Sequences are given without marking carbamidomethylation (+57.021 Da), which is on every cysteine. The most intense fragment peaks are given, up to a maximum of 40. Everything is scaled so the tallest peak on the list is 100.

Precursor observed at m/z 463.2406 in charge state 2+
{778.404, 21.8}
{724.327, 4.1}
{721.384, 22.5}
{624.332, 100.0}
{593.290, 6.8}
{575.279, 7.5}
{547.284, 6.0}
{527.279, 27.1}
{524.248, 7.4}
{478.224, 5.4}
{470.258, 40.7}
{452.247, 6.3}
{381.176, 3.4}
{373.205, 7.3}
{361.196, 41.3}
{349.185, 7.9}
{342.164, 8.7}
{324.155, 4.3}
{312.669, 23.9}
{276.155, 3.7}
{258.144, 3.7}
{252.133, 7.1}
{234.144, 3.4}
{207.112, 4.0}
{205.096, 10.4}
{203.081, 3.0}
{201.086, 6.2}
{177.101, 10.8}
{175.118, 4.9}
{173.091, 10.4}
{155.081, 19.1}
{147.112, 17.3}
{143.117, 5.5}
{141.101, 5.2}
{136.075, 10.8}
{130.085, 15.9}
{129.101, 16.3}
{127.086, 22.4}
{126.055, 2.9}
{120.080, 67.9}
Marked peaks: 147.112 y1 +K, 276.155 y2 +E, 373.205 y3 +P, 470.258 y4 +P, 527.279 y5 +G, 624.332 y6 +P, 312.669 y6(2+), 721.384 y7 +P, 361.196 y7(2+), 778.404 y8 +G, 205.096 b2 +FG, 129.101 y1-18, 130.085 y1-17, 258.144 y2-18, 452.247 y4-18, 177.101 a2, 127.086 int. GP-28, 155.081 int. GP, 252.133 int. GPP, 324.155 int. PPE, 349.185 int. PPGP, 381.176 int. GPPE, 478.224 int. PGPPE, 575.279 int. PPGPPE, 120.080 immonium F
Candidate: FGPPGPPEK [high]
Formula: C44H64N10O12 | Theoretical neutral mass: 924.4705 Da | Intensity explained: 85% | Bonds covered: 8 of 8 | From protein: Titin (TTN, Q8WZ42) | Protein positions: 21496-21504 | Taxon: Homo sapiens | Residues whose order the peaks leave open: none

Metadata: This one is from Homo sapiens. Experimental condition: clinical group: histologically normal; time: adult; material: heart; extract: basic reversed-phase peptide fractionation; method: basic reversed-phase fractionation, LTQ Orbitrap Elite; fraction: 18. Proteolysis: trypsin. Fragmentation type: HCD.